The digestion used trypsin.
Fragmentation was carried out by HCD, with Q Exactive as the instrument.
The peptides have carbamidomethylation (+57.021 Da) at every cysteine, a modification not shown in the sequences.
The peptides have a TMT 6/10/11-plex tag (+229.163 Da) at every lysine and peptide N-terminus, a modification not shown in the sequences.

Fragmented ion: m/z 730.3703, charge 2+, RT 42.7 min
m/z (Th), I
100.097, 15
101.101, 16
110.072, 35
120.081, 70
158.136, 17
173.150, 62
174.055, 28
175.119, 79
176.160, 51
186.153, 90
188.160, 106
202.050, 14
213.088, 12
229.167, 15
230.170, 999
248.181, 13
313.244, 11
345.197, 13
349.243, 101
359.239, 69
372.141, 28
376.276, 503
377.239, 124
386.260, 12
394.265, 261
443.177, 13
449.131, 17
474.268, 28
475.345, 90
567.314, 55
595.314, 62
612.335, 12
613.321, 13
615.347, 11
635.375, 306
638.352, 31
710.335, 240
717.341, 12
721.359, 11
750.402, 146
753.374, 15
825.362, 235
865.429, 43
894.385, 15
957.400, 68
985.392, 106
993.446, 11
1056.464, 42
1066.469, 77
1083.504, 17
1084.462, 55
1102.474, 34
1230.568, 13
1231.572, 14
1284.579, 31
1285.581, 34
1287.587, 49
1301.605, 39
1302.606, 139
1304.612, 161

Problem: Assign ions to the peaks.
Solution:
y1	376.276
y2	475.345
y3	635.375
y4	750.402
y5	865.429
y6	1083.504
b1	377.239
b2	595.314
b3	710.335
b4	825.362
b5	985.392
b6	1084.462
a1	349.243
a2	567.314
a5	957.400
a6	1056.464
parent-H2O^2	721.359
internal W[Dioxidation]DD	449.131
imm(F)	120.081
intact tag	230.170

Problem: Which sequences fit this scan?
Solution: FW[Dioxidation]DDCVK
How sure: good, 90%

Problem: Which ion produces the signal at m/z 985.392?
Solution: m/z 985.392 corresponds to b5, i.e. the first 5 residues (FWDDC), charge 1+.